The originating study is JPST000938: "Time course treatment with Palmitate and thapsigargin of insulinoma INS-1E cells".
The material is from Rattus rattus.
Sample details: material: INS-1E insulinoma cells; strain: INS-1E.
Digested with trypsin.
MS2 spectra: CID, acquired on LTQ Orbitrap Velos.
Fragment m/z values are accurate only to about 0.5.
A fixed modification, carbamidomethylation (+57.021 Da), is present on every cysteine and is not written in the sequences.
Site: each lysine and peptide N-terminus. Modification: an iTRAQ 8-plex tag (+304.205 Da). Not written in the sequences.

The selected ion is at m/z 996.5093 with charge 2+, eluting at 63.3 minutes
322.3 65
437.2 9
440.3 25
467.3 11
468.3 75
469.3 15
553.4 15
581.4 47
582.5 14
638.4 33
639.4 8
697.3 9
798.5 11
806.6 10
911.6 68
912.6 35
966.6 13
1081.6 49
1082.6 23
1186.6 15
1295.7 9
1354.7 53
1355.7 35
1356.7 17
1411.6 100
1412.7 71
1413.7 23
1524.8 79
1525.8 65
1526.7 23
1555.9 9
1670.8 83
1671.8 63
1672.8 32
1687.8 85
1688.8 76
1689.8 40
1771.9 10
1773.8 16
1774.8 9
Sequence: YLGPACDLTLFDFR
Confidence in the match: confident
Competing matches: none found
Modifications: only the fixed ones
Intensity explained: 76%
Backbone bonds with an ion: 10 of 13
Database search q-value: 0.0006
Precursor neutral mass: 1991.004 Da
Stretches of unproven order: P4-A5, L10-F11, F13-R14
Marked peaks: 1411.6 y(12) | 1670.8 b(12) | 1524.8 y(13) | 468.3 b(1) | 1412.7 y(12) 13C | 911.6 y(7) | 322.3 y(2) | 1525.8 y(13) 13C | 1671.8 b(12) 13C | 1354.7 y(11) | 1081.6 b(7) | 581.4 b(2) | 1355.7 y(11) 13C | 912.6 y(7) 13C | 638.4 b(3) | 440.3 a(1) | 1082.6 b(7) 13C | 469.3 b(1) 13C | 553.4 a(2) | 1186.6 y(9) | 582.5 b(2) 13C | 966.6 b(6) | 798.5 y(6) | 806.6 b(5) | 437.2 y(3) | 1555.9 b(11) | 1295.7 b(9) | 697.3 y(5) | 639.4 b(3) 13C